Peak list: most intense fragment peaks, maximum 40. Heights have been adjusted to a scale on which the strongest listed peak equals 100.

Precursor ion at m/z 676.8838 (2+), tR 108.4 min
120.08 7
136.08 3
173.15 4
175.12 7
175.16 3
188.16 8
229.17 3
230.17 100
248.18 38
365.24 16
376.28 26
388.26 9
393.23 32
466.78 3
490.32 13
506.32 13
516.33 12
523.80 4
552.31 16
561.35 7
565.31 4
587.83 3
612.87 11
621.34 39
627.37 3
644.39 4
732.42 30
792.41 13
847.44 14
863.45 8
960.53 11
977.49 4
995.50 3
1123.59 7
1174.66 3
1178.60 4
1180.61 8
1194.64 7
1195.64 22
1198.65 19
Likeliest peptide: [+229.1629]-YLDGNANK[+229.1629]
ID confidence: 0.99
Monoisotopic mass: 1351.7502 Da
Intensity explained: 61%
Bond coverage: 6 of 7
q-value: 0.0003
Protein: Endoribonuclease Dicer (DICER1, Q9UPY3)
Fragment assignments:
120.08 7 ?
136.08 3 imm. Y
173.15 4 ?
175.12 7 ?
175.16 3 ?
188.16 8 ?
229.17 3 ?
230.17 100 tag ion
248.18 38 ?
365.24 16 a1+
376.28 26 y1+
388.26 9 ?
393.23 32 b1+
466.78 3 ?
490.32 13 y2+
506.32 13 b2+
516.33 12 ?
523.80 4 ?
552.31 16 ?
561.35 7 y3+
565.31 4 ?
587.83 3 ?
612.87 11 ?
621.34 39 b3+
627.37 3 ?
644.39 4 ?
732.42 30 y5+
792.41 13 b5+
847.44 14 y6+
863.45 8 b6+
960.53 11 y7+
977.49 4 b7+
995.50 3 ?
1123.59 7 ?
1174.66 3 ?
1178.60 4 ?
1180.61 8 ?
1194.64 7 ?
1195.64 22 ?
1198.65 19 ?

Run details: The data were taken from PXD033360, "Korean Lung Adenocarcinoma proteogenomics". The material is from Homo sapiens. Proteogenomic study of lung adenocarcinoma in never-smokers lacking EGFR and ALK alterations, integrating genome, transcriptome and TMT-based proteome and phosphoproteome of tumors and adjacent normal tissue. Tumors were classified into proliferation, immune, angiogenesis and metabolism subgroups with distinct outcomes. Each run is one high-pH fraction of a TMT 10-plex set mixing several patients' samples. Sample details: material: lung tissue; clinical group: never-smoker lung adenocarcinoma without EGFR or ALK alteration; extract: tryptic peptides, high-pH reversed-phase fraction, global proteome; fraction: 21. Protease for the digest: trypsin. Acquisition details: instrument Q Exactive, fragmentation HCD.